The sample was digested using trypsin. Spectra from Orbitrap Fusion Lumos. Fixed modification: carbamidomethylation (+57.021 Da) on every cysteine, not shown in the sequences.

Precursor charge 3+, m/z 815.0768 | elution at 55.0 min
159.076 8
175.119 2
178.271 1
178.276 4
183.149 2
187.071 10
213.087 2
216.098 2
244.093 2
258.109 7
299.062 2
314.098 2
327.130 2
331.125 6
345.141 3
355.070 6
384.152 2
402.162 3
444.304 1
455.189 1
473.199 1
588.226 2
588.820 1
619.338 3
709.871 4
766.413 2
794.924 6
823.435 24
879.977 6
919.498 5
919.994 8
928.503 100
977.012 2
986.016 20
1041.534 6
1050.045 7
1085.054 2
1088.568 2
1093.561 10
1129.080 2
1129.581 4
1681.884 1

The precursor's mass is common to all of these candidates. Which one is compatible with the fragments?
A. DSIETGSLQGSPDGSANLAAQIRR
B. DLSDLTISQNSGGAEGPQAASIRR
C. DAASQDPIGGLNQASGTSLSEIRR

Option C. Matched fragment ions of the b and y series: 2 for A, 2 for B and 18 for C.

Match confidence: high
Assigned peaks: y1 175.119, y3 444.304, y11^2 588.820, y13^2 709.871, y14^2 766.413, y15^2 794.924, y16^2 823.435, y17^2 879.977, y18^2 928.503, y19^2 986.016, y20^2 1050.045, y21^2 1093.561, y22^2 1129.080, b2 187.071, b3 258.109, b4 345.141, b5 473.199, b6 588.226, y10-NH3 1088.568, y18-H2O^2 919.498, y18-NH3^2 919.994, y19-H2O^2 977.012, y20-NH3^2 1041.534, y21-NH3^2 1085.054, b4-H2O 327.130, b5-H2O 455.189, a2 159.076, internal DP 213.087, internal SQ 216.098, internal QD 244.093, internal SQD 331.125, internal ASQD 402.162, y22^2 M+1 1129.581